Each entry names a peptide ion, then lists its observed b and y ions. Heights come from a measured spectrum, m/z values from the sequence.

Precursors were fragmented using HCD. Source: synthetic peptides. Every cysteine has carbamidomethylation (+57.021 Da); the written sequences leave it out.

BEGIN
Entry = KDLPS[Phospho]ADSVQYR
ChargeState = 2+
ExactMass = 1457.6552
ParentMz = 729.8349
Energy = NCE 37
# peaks
175.1190[79] y1
244.1292[57] b2
338.1823[21] y2
357.2133[70] b3
466.2408[19] y3
652.3413[100] y5
767.3682[24] y6
838.4053[29] y7
END

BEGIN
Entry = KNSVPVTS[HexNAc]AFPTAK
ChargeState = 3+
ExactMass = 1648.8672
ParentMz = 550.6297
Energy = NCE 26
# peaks
147.1128[10] y1
243.1452[23] b2
263.6528[31] b5^2
363.7109[6] b7^2
416.2504[57] y4
429.2456[100] b4
526.2984[6] b5
544.2852[10] b9^2
563.3188[35] y5
625.3668[30] b6
634.3559[24] y6
666.3457[16] b11^2
726.4145[7] b7
END

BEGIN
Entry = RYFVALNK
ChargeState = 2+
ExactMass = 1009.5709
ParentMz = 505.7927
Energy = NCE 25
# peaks
147.1128[33] y1
261.1557[47] y2
319.1765[3] b5^2
320.1717[2] b2
374.2398[11] y3
375.7185[2] b6^2
432.7400[1] b7^2
445.2769[8] y4
467.2401[5] b3
544.3453[2] y5
566.3085[20] b4
637.3456[61] b5
691.4138[2] y6
750.4297[100] b6
854.4771[5] y7
864.4727[55] b7
END

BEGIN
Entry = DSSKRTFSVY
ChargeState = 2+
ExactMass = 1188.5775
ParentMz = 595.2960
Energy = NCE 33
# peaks
182.0812[100] y1
203.0663[25] b2
281.1496[31] y2
338.1747[2] b6^2
368.1816[2] y3
411.7089[9] b7^2
450.7505[4] y7^2
455.2249[32] b8^2
494.2665[11] y8^2
504.7591[47] b9^2
537.7825[29] y9^2
574.2944[13] b5
675.3420[12] b6
772.3988[21] y6
822.4105[23] b7
900.4938[12] y7
909.4424[50] b8
987.5258[21] y8
1008.5109[36] b9
END